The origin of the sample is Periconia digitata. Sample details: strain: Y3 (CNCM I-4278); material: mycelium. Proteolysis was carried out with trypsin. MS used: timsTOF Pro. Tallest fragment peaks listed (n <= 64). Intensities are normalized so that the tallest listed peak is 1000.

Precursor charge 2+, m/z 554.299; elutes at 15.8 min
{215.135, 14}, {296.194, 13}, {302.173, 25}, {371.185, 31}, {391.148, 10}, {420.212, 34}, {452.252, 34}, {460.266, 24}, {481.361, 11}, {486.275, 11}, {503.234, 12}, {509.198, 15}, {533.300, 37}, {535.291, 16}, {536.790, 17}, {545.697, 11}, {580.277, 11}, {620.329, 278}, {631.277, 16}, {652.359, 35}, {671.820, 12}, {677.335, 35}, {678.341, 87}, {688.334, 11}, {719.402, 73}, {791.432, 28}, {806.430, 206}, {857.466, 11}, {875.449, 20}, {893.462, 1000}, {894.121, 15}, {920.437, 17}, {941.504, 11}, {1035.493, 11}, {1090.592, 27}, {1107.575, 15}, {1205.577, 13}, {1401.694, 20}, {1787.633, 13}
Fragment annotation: 420.212 = y4, 533.300 = y5 +L, 620.329 = y6 +S, 719.402 = y7 +V, 806.430 = y8 +S, 893.462 = y9 +S, 215.135 = b2 +TI, 302.173 = b3 +S, 875.449 = y9-H2O, 371.185 = b4-H2O
Best hit: TISSVSLASSR
Confidence in the match: 99%
Modifications: none; Bond coverage: 6 of 10; Protein match: Cation/H+ exchanger transmembrane domain-containing protein (PDIGIT_LOCUS10879, A0A9W4ULA0); Protein positions: 680-690